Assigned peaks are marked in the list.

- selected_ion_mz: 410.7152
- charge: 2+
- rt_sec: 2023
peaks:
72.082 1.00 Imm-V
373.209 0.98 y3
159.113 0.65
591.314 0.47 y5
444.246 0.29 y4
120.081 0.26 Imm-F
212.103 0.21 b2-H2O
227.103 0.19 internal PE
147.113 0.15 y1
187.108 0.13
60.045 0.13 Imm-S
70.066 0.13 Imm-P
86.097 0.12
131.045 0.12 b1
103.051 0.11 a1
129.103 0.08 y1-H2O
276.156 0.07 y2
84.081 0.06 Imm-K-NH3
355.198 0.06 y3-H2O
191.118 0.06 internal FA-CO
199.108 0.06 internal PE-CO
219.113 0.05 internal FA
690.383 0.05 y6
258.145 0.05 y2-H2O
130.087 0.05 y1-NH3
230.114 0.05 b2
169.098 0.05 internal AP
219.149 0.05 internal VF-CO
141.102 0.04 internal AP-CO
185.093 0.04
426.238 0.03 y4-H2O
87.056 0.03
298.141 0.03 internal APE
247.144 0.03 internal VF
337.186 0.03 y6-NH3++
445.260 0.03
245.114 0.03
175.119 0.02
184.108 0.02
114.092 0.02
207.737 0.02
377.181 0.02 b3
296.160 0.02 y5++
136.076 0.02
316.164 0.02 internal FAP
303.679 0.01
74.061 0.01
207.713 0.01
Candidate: (+43.01)-SVFAPEK - good
Chemical formula: C37H57N9O12
Monoisotopic mass: 819.4127 Da
Intensity explained: 81%
Neutral mass: 819.416 Da
Order not shown by the fragments: none

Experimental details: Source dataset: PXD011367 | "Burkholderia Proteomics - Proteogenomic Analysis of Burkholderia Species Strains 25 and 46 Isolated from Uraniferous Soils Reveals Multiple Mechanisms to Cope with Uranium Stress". The material is from Burkholderia sp. H5.7(2011). Sample conditions: strain: SRS-46; genome: SAMN08567954; material: cells; treatment: uranyl nitrate; dose: 1000 µM uranium; time: 1 day; medium: 4 M medium with 0.04% yeast extract. The enzyme used for digestion was trypsin. Acquisition instrument: Q Exactive.